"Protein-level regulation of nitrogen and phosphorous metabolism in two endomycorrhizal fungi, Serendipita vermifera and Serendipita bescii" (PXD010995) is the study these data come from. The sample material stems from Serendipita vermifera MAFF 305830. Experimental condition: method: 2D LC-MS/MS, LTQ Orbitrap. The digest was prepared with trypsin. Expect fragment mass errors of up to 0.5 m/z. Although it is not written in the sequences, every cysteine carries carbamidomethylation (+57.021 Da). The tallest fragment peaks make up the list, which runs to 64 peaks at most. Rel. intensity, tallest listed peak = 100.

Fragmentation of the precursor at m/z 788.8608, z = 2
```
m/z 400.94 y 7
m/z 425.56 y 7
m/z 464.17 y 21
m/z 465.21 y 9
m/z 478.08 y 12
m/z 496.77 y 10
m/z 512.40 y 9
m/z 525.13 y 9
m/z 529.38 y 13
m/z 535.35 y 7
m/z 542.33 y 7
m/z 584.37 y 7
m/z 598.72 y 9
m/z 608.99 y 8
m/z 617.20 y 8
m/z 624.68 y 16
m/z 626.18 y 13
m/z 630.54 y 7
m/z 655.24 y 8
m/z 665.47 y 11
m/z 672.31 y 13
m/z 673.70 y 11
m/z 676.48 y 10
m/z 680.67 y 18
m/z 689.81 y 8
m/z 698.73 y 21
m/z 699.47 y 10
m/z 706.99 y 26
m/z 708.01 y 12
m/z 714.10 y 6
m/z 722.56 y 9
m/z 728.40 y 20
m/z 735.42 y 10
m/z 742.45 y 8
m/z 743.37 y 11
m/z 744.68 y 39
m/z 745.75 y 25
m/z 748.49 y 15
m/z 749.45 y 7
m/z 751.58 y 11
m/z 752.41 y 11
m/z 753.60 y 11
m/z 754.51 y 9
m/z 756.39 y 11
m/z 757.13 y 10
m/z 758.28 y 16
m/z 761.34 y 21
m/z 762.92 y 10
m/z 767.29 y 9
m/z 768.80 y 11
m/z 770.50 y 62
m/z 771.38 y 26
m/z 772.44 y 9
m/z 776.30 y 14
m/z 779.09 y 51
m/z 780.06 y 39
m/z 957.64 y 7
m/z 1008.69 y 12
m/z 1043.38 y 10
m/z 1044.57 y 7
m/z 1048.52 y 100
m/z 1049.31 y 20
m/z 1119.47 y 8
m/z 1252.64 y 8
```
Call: DEVNAPCGGAAASTTR (prob. 60%) / none of these (prob. 40%)
Precursor neutral mass: 1575.707 Da
Peaks accounted for:
464.17 → y4
529.38 → b5
535.35 → y5
626.18 → b6
758.28 → a7
1048.52 → y11
1119.47 → y12